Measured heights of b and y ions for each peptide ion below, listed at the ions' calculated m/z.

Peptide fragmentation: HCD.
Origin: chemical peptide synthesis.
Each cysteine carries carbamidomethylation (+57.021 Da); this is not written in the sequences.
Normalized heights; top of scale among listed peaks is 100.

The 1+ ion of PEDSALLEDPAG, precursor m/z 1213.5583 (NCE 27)
    mz 147.08, ab 1, annotation y2
    mz 227.10, ab 5, annotation b2
    mz 244.13, ab 10, annotation y3
    mz 342.13, ab 27, annotation b3
    mz 359.16, ab 6, annotation y4
    mz 429.16, ab 11, annotation b4
    mz 488.20, ab 1, annotation y5
    mz 500.20, ab 29, annotation b5
    mz 601.28, ab 5, annotation y6
    mz 613.28, ab 61, annotation b6
    mz 714.37, ab 7, annotation y7
    mz 726.37, ab 34, annotation b7
    mz 785.40, ab 1, annotation y8
    mz 855.41, ab 32, annotation b8
    mz 872.44, ab 1, annotation y9
    mz 970.44, ab 100, annotation b9
    mz 987.46, ab 1, annotation y10
    mz 1067.49, ab 2, annotation b10
    mz 1138.53, ab 6, annotation b11

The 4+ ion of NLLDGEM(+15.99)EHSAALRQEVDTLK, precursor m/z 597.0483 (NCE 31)
    mz 147.11, ab 32, annotation y1
    mz 228.13, ab 34, annotation b2
    mz 260.20, ab 5, annotation y2
    mz 341.22, ab 17, annotation b3
    mz 361.24, ab 21, annotation y3
    mz 581.96, ab 18, annotation y15+++
    mz 643.98, ab 66, annotation y17+++
    mz 665.87, ab 26, annotation y12++
    mz 682.33, ab 100, annotation y18+++
    mz 720.02, ab 71, annotation y19+++
    mz 734.40, ab 27, annotation y13++
    mz 798.92, ab 16, annotation y14++
    mz 872.44, ab 15, annotation y15++
    mz 965.47, ab 17, annotation y17++
    mz 1022.98, ab 15, annotation y18++

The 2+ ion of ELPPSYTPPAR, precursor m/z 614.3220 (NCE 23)
    mz 175.12, ab 1, annotation y1
    mz 243.13, ab 2, annotation b2
    mz 340.19, ab 1, annotation b3
    mz 440.26, ab 3, annotation y4
    mz 444.73, ab 1, annotation y8++
    mz 493.26, ab 100, annotation y9++
    mz 541.31, ab 2, annotation y5
    mz 687.33, ab 1, annotation b6
    mz 704.37, ab 1, annotation y6
    mz 788.38, ab 1, annotation b7
    mz 791.40, ab 1, annotation y7
    mz 888.46, ab 5, annotation y8
    mz 985.51, ab 4, annotation y9

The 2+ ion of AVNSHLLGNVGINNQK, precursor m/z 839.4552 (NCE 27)
    mz 147.11, ab 8, annotation y1
    mz 171.11, ab 5, annotation b2
    mz 275.17, ab 11, annotation y2
    mz 285.16, ab 9, annotation b3
    mz 372.19, ab 11, annotation b4
    mz 389.21, ab 16, annotation y3
    mz 503.26, ab 37, annotation y4
    mz 509.25, ab 41, annotation b5
    mz 588.33, ab 3, annotation b12++
    mz 616.34, ab 9, annotation y5
    mz 622.33, ab 85, annotation b6
    mz 645.35, ab 6, annotation b13++
    mz 653.86, ab 23, annotation y12++
    mz 673.36, ab 53, annotation y6
    mz 697.38, ab 18, annotation y13++
    mz 702.37, ab 6, annotation b14++
    mz 735.41, ab 63, annotation b7
    mz 754.40, ab 45, annotation y14++
    mz 766.40, ab 8, annotation b15++
    mz 772.43, ab 18, annotation y7
    mz 792.44, ab 14, annotation b8
    mz 803.94, ab 3, annotation y15++
    mz 886.47, ab 15, annotation y8
    mz 906.48, ab 22, annotation b9
    mz 943.50, ab 100, annotation y9
    mz 1005.55, ab 41, annotation b10
    mz 1056.58, ab 87, annotation y10
    mz 1062.57, ab 17, annotation b11
    mz 1169.66, ab 51, annotation y11
    mz 1175.65, ab 25, annotation b12
    mz 1289.70, ab 15, annotation b13
    mz 1306.72, ab 13, annotation y12
    mz 1393.75, ab 6, annotation y13
    mz 1403.74, ab 10, annotation b14
    mz 1531.80, ab 5, annotation b15

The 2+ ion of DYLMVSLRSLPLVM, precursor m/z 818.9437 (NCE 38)
    mz 150.06, ab 23, annotation y1
    mz 249.13, ab 32, annotation y2
    mz 279.10, ab 100, annotation b2
    mz 392.18, ab 49, annotation b3
    mz 459.26, ab 18, annotation y4
    mz 523.22, ab 13, annotation b4
    mz 622.29, ab 6, annotation b5
    mz 815.48, ab 5, annotation y7
    mz 928.56, ab 9, annotation y8
    mz 978.51, ab 18, annotation b8
    mz 1015.60, ab 33, annotation y9
    mz 1065.54, ab 22, annotation b9
    mz 1114.67, ab 27, annotation y10
    mz 1178.62, ab 23, annotation b10
    mz 1245.71, ab 22, annotation y11
    mz 1358.79, ab 5, annotation y12
    mz 1388.76, ab 14, annotation b12

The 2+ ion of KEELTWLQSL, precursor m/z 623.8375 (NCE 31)
    mz 132.10, ab 51, annotation y1
    mz 219.13, ab 100, annotation y2
    mz 500.27, ab 26, annotation b4
    mz 601.32, ab 26, annotation b5
    mz 787.40, ab 78, annotation b6
    mz 900.48, ab 64, annotation b7

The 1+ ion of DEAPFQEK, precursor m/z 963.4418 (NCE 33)
    mz 147.11, ab 3, annotation y1
    mz 245.08, ab 18, annotation b2
    mz 276.16, ab 4, annotation y2
    mz 316.11, ab 16, annotation b3
    mz 404.21, ab 20, annotation y3
    mz 413.17, ab 10, annotation b4
    mz 551.28, ab 13, annotation y4
    mz 560.24, ab 5, annotation b5
    mz 648.34, ab 100, annotation y5
    mz 688.29, ab 5, annotation b6
    mz 719.37, ab 26, annotation y6
    mz 817.34, ab 4, annotation b7
    mz 848.41, ab 6, annotation y7

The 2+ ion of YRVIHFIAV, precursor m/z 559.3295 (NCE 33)
    mz 118.09, ab 3, annotation y1
    mz 189.12, ab 8, annotation y2
    mz 302.21, ab 1, annotation y3
    mz 320.17, ab 2, annotation b2
    mz 335.20, ab 100, annotation b5++
    mz 350.21, ab 1, annotation y6++
    mz 408.73, ab 72, annotation b6++
    mz 419.24, ab 2, annotation b3
    mz 465.27, ab 14, annotation b7++
    mz 500.79, ab 8, annotation b8++
    mz 532.32, ab 15, annotation b4
    mz 586.33, ab 1, annotation y5
    mz 669.38, ab 83, annotation b5
    mz 816.45, ab 24, annotation b6
    mz 929.54, ab 3, annotation b7
    mz 1000.57, ab 1, annotation b8

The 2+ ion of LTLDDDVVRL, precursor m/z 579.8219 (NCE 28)
    mz 132.10, ab 1, annotation y1
    mz 215.14, ab 71, annotation b2
    mz 288.20, ab 13, annotation y2
    mz 328.22, ab 1, annotation b3
    mz 358.70, ab 1, annotation y6++
    mz 387.27, ab 12, annotation y3
    mz 416.21, ab 1, annotation y7++
    mz 443.25, ab 6, annotation b4
    mz 472.76, ab 17, annotation y8++
    mz 486.34, ab 11, annotation y4
    mz 514.27, ab 6, annotation b9++
    mz 523.28, ab 11, annotation y9++
    mz 558.28, ab 2, annotation b5
    mz 601.37, ab 14, annotation y5
    mz 673.30, ab 1, annotation b6
    mz 716.39, ab 29, annotation y6
    mz 772.37, ab 1, annotation b7
    mz 831.42, ab 74, annotation y7
    mz 871.44, ab 1, annotation b8
    mz 944.50, ab 100, annotation y8
    mz 1027.54, ab 3, annotation b9
    mz 1045.55, ab 27, annotation y9